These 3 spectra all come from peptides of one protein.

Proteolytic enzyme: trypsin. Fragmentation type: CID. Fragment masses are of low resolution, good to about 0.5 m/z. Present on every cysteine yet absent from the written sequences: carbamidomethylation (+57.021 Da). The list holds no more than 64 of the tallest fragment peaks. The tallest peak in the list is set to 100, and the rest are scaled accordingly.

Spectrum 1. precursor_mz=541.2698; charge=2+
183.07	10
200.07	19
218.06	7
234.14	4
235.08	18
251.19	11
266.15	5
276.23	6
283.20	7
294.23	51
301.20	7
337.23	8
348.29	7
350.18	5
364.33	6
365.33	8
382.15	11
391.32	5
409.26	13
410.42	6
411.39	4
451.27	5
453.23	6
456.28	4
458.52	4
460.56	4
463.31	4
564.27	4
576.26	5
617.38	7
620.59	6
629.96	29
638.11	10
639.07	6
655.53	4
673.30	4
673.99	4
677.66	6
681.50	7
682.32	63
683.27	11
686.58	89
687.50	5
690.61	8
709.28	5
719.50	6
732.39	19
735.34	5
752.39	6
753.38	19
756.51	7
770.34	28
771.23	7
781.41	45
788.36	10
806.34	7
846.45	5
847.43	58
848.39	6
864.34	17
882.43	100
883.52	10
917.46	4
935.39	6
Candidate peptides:
#1 AQTVCLDFK	0.99
Explained peaks: 882.43 [y7] | 682.32 [y5] | 294.23 [y2] | 781.41 [y6] | 770.34 [b7-H2O] | 200.07 [b2] | 864.34 [y7-H2O] | 409.26 [y3] | 683.27 [y5 13C] | 382.15 [b4-H2O or y6-H2O++] | 788.36 [b7] | 183.07 [b2-NH3] | 883.52 [y7 13C] | 283.20 [b3-H2O] | 771.23 [b7-H2O 13C] | 301.20 [b3] | 935.39 [b8] | 276.23 [y2-H2O] | 917.46 [b8-H2O] | 673.30 [b6]

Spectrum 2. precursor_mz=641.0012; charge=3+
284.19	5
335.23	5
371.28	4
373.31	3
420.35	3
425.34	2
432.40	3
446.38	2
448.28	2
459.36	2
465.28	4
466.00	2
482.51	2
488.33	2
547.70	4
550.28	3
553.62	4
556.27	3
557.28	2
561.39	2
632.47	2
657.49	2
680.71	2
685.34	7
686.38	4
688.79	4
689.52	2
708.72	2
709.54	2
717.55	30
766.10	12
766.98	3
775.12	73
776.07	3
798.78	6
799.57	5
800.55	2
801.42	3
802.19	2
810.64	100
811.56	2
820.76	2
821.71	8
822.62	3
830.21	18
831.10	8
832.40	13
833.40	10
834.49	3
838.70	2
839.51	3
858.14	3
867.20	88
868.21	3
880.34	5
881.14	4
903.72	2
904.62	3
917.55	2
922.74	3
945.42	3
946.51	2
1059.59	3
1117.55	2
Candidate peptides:
#1 STLADGLLSATGSLSDREK	0.99
Explained peaks: 810.64 [y16++] | 867.20 [y17++] | 775.12 [y15++] | 717.55 [y14++] | 766.10 [y15-H2O++] | 284.19 [b3-H2O] | 465.28 [b10++] | 432.40 [y3] | 373.31 [b4] | 632.47 [y12++]

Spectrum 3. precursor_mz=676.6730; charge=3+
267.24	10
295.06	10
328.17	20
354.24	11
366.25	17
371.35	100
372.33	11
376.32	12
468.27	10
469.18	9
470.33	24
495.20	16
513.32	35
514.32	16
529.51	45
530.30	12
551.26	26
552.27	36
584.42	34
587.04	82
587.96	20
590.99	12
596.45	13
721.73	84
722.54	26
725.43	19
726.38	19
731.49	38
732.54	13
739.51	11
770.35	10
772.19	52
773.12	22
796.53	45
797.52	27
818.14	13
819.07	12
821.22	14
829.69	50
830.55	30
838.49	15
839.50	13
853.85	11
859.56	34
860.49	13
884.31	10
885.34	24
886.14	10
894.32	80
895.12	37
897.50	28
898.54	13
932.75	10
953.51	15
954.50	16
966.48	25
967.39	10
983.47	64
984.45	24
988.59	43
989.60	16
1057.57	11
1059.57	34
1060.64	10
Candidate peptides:
#1 QIEDTVGLDCTGIIHASAK	0.99
Explained peaks: 371.35 [b3] | 721.73 [y14++] | 587.04 [y11++] | 894.32 [y17++] | 772.19 [y15++] | 829.69 [y16++] | 529.51 [y10++] | 796.53 [y8] | 513.32 [y5] | 897.50 [y9] | 797.52 [y8 13C] | 726.38 [b7-NH3] | 725.43 [b7-H2O] | 495.20 [y5-H2O] | 514.32 [y5 13C] | 838.49 [b8-H2O] | 818.14 [b15-H2O++] | 898.54 [y9 13C] | 376.32 [y4] | 372.33 [b3 13C] | 1057.57 [y10] | 739.51 [y7] | 354.24 [b3-NH3] | 468.27 [b4-H2O]

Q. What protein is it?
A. Elongation factor 4 (lepA, P60930, Bdellovibrio bacteriovorus).

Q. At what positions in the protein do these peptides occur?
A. STLADGLLSATGSLSDREK (20-38), AQTVCLDFK (58-66), QIEDTVGLDCTGIIHASAK (148-166).

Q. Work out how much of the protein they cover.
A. Of 599 residues, they cover 47 (8%).